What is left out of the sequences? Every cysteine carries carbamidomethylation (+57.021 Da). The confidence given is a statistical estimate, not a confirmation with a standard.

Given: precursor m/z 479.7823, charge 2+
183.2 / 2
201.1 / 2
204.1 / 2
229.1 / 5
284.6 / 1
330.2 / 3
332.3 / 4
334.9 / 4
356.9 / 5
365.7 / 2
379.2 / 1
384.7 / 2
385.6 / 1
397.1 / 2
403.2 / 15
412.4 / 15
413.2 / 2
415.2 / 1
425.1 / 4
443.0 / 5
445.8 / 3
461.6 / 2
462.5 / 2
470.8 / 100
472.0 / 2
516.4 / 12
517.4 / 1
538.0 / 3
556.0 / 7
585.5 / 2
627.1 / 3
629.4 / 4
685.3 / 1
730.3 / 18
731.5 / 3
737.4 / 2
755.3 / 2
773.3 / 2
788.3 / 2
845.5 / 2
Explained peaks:
204.1	y2
332.3	y3
403.2	y4
516.4	y5
629.4	y6
730.3	y7
365.7	y7^2
229.1	b2
330.2	b3
755.3	b7
425.1	b4-H2O
201.1	a2
470.8	parent-H2O^2
517.4	y5 iso1
731.5	y7 iso1
Peptide matches:
  LDTLLAQGK (0.99)
Monoisotopic mass: 957.5495 Da
Bonds covered: 6 of 8
Protein: UTP--glucose-1-phosphate uridylyltransferase (Os09g0553200, A0A8J8Y9S8)
Residues: 206-214
Species: Oryza sativa
Measured neutral mass: 957.550 Da
Order not shown by the fragments: L1-D2, G8-K9

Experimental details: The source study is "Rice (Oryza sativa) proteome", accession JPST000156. The sample was prepared from Oryza sativa. Sample details: material: undifferentiated cultured cells; extract: tryptic digest; fraction: SCX fraction 2. Protease used: trypsin. Instrument for these spectra: LTQ Orbitrap. MS2 resolution: low (0.5 m/z tolerance).